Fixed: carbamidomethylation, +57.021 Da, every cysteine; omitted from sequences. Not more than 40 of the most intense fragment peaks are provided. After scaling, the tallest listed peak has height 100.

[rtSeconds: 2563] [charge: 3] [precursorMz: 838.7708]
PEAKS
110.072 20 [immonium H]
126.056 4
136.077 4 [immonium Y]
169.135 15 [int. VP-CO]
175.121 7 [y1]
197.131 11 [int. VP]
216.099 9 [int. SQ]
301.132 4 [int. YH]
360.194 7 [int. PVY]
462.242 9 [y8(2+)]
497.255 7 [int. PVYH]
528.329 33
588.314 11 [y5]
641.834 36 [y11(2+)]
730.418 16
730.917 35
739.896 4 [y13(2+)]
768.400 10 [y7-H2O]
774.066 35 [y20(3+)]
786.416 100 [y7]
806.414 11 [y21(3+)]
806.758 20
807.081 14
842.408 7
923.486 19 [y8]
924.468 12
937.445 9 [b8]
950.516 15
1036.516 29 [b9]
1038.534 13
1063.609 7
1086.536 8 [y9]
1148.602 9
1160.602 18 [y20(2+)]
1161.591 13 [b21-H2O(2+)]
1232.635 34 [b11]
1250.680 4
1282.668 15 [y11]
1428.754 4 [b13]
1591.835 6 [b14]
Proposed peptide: PPPPYQEQVPVPVYHPTPSQTR, probable
Calculated monoisotopic mass: 2513.2703 Da; Error: +8.1 ppm; Share of listed intensity explained: 71%; Organism: Homo sapiens; Neutral mass: 2513.291 Da

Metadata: This one is from Homo sapiens. These are HCD spectra.